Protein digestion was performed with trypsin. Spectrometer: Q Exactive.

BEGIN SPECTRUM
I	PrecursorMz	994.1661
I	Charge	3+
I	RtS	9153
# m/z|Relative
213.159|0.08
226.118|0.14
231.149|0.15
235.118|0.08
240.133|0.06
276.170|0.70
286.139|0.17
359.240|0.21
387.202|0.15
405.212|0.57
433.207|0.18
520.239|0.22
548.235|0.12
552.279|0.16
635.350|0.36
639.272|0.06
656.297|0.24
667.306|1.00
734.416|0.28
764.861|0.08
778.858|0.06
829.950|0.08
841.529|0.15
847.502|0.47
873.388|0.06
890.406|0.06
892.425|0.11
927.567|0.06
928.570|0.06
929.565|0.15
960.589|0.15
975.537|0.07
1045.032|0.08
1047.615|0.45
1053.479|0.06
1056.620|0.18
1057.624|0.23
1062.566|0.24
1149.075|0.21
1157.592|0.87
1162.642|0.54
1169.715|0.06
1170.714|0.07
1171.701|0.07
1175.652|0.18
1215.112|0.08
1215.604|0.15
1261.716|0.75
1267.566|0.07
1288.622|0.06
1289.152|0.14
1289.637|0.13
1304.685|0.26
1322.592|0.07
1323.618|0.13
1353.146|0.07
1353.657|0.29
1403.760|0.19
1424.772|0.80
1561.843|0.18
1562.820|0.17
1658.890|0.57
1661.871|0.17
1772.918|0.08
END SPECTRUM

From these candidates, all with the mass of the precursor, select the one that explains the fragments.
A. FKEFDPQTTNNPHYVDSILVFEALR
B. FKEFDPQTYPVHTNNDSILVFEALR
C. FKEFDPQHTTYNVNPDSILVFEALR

Answer: A
The number of matched b and y ions is 24 for A, 17 for B and 17 for C.

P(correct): 0.99
Assignments: int LV = 213.159, int PQ = 226.118, int PH = 235.118, b2 = 276.170, y3 = 359.240, b3-H2O = 387.202, b3 = 405.212, int KEFD = 520.239, b4 = 552.279, y5 = 635.350, int PQTTNN = 656.297, b5 = 667.306, y6 = 734.416, b13++ = 778.858, y14++ = 829.950, y7 = 847.502, b7 = 892.425, y8 = 960.589, y18++ = 1045.032, y9 = 1047.615, y20-NH3++ = 1149.075, y20++ = 1157.592, y10 = 1162.642, y21++ = 1215.112, y21++ iso1 = 1215.604, y11 = 1261.716, b11 = 1322.592, y23++ = 1353.146, y12 = 1424.772, y13 = 1561.843, y14 = 1658.890, y15 = 1772.918